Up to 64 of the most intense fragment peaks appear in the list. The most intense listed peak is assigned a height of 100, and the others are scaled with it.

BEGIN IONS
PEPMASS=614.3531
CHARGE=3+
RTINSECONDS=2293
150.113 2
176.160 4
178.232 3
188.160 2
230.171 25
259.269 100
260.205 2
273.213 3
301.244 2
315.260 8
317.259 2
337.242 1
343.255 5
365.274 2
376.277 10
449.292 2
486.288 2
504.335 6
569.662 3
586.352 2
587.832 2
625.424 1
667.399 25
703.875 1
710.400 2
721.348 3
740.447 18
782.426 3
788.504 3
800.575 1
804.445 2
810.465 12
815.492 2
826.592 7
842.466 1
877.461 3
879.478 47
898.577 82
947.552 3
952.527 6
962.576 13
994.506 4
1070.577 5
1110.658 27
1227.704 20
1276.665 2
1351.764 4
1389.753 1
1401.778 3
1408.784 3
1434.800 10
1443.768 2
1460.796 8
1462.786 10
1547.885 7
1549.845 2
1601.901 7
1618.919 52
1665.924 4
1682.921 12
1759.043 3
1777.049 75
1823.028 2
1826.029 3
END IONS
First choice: [+229.1629]-LM[+15.9949]K[+229.1629]DPDYQK[+229.1629] 99%
Modified residues: a TMT 6/10/11-plex tag on the N-terminus, oxidation on M2, a TMT 6/10/11-plex tag on K3 and a TMT 6/10/11-plex tag on K9; Chemical formula: C74[13C]12H140N15[15N]3O23S; Matched intensity: 40%; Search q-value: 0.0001; Protein match: Spore germination protein GerD (gerD, P16450); Taxon: Bacillus subtilis; Measured neutral mass: 1840.037 Da; Stretches of unproven order: none
Matched peaks: y1+ at 376.277; y2+ at 504.335; y3+ at 667.399; y4+ at 782.426; y5+ at 879.478; y6+ at 994.506; y7+ at 1351.764; b1+ at 343.255; b4+ at 962.576; b6++ at 587.832; y8-CH4SO+ at 1434.800; b4-CH4SO+ at 898.577; b6-CH4SO+ at 1110.658; b8-CH4SO+ at 1401.778; a1+ at 315.260; whole tag at 230.171

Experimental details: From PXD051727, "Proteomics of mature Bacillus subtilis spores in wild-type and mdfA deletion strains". The analysed material came from Bacillus subtilis PY79. Sample conditions: strain: PY79; material: mature spores; extract: high pH reversed-phase peptide fraction; fraction: 5. Peptides were generated by digestion with trypsin. Run on Orbitrap Fusion.